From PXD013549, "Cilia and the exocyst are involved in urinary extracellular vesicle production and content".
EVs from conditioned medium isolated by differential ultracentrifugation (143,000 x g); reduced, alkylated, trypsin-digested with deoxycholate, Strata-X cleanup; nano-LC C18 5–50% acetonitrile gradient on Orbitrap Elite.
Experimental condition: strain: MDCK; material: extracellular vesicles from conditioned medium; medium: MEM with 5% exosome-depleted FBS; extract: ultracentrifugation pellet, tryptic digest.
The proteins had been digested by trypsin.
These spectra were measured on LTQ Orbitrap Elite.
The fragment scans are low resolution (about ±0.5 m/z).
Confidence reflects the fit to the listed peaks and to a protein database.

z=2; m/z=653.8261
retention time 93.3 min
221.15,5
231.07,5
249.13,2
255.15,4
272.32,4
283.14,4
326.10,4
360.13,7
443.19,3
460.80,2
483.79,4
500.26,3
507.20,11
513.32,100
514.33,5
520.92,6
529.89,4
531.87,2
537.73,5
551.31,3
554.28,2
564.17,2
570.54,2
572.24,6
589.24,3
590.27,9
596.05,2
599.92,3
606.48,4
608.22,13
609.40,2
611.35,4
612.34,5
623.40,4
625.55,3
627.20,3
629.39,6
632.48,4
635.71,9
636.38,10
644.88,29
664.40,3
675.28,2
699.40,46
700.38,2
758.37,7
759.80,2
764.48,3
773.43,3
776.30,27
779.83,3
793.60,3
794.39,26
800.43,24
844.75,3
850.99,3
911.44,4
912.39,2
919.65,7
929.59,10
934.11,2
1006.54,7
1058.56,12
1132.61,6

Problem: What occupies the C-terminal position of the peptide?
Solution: Arginine [R].

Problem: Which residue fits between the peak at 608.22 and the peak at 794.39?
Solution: The gap amounts to 186.17; the matching residue is tryptophan (W) at residue mass 186.08.

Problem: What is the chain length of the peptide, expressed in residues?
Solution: Residue count: 10.

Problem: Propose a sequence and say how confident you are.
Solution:
1. FTEETWPQIR	99%

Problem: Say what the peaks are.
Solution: 221.15 (a(2)), 231.07 (b(2)-18), 249.13 (b(2)), 360.13 (b(3)-18), 507.20 (b(4)), 513.32 (y(4)), 514.33 (y(4) 13C), 590.27 (b(5)-18), 608.22 (b(5)), 609.40 (b(5) 13C), 644.88 (precursor-18^2+), 699.40 (y(5)), 700.38 (y(5) 13C), 776.30 (b(6)-18), 794.39 (b(6)), 800.43 (y(6)), 911.44 (y(7)-18), 929.59 (y(7)), 1058.56 (y(8)), 1132.61 (b(9))

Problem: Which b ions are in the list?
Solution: b2, b4, b5, b6 and b9.

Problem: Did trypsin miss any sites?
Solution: Missed sites: 0.

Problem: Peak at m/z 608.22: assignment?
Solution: Assignment for m/z 608.22: b(5), i.e. the first 5 residues (FTEET), charge 1+.